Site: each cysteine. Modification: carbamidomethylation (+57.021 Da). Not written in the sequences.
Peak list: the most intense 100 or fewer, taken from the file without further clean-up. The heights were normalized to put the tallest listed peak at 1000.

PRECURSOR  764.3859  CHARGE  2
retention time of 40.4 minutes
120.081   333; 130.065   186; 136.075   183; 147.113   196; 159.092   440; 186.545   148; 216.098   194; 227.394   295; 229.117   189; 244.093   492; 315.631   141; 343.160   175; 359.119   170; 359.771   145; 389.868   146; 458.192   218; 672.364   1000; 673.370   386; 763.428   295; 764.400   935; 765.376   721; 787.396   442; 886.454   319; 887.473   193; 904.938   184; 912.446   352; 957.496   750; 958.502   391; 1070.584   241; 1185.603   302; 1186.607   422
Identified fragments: y6 = 672.364; y9 = 957.496; b3 = 244.093; y7 = 787.396; y11 M+1 = 1186.607; y9 M+1 = 958.502; y6 M+1 = 673.370; y8 = 886.454; y11 = 1185.603; y10 = 1070.584; b5 = 458.192; a3 = 216.098; internal DI = 229.117; b4 = 343.160
Likeliest peptide: GDAVDIAVDPIEGTR
Chance of being right: 99%
Other candidates: none close
Molecular formula: C64H106N18O25; Monoisotopic mass: 1526.7577 Da; Matched intensity: 52%; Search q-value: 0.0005; Neutral mass: 1526.757 Da

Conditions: Species in the dataset: Escherichia coli and Saccharomyces cerevisiae. Sample conditions: material: recombinant Trx-Pol32 RBM (aa 248-264) fusion protein expressed in E. coli; treatment: in vitro kinase reaction with TAP-tagged Cka2. The proteins underwent trypsin digestion. Fragment spectra were generated by HCD and measured on Orbitrap Exploris 480.